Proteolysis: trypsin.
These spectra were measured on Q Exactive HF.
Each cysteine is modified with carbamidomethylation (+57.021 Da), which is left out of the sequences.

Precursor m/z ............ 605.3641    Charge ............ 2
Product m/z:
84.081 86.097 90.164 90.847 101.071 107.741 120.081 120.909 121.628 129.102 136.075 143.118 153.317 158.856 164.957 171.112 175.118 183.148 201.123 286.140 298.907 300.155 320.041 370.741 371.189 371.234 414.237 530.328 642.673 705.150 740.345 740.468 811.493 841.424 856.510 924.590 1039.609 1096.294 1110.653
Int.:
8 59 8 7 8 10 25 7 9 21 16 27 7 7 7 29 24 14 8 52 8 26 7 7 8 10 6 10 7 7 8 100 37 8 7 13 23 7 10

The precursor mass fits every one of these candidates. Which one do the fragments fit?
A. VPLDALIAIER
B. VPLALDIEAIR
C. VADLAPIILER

Option C.

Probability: 99%
Peak annotations: imm L/I 86.097, a2 143.118, b2 171.112, y1 175.118, b3 286.140, int. ADL 300.155, y6(2+) 370.741, y4 530.328, y6 740.468, y7 811.493, y8 924.590, y9 1039.609, y10 1110.653